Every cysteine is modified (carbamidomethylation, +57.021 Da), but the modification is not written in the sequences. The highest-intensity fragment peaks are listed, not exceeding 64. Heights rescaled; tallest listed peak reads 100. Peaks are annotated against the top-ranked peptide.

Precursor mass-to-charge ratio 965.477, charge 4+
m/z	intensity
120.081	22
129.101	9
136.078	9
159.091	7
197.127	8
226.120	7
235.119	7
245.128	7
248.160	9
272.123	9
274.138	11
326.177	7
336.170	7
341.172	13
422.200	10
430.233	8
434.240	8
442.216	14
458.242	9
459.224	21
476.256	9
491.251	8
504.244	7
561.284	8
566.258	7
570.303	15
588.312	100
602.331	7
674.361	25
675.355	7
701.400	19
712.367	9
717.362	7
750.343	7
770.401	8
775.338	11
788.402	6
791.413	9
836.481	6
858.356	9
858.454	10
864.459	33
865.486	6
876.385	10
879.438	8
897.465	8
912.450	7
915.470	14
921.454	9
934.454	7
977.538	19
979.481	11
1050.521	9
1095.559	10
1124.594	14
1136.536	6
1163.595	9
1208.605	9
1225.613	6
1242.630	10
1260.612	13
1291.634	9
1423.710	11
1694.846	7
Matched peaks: 588.312 -> y5+ | 864.459 -> y7+ | 674.361 -> b6+ | 120.081 -> imm(F) | 459.224 -> internal-PVFD | 701.400 -> y6+ | 977.538 -> y8+ | 570.303 -> y5-H2O+ | 1124.594 -> y9+ | 915.470 -> b9+ | 1260.612 -> b12+ | 1423.710 -> b13+ | 1242.630 -> b12-H2O+ | 1095.559 -> b11-H2O+ | 858.454 -> b8+ | 136.078 -> imm(Y) | 921.454 -> b17-H2O++ | 1291.634 -> y23-NH3++ | 129.101 -> y1-H2O+ | 712.367 -> b13++ | 248.160 -> y2+ | 458.242 -> b9++ | 434.240 -> y3+ | 197.127 -> internal-PV | 561.284 -> b5+ | 897.465 -> b9-H2O+ | 336.170 -> b3+ | 226.120 -> internal-PQ | 159.091 -> imm(W) | 235.119 -> internal-PH | 1694.846 -> b16-H2O+ | 245.128 -> internal-FP
Peptide: TPHPQIPSGPTFYSTTFPVFDSGGDTFLYLPGWTK (confidence 90%)
Modified residues: none; Elemental formula: C184H256N40O52; Calculated monoisotopic mass: 3857.8617 Da; Bond coverage: 14 of 34; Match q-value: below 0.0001; Precursor neutral mass: 3857.879 Da

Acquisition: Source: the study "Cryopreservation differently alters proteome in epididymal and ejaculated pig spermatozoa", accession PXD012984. organism=Sus scrofa domesticus. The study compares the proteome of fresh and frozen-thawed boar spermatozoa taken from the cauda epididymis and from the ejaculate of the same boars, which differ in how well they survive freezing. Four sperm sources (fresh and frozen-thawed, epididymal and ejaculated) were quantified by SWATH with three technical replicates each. Proteins were digested with trypsin. Spectrometer: TripleTOF 5600.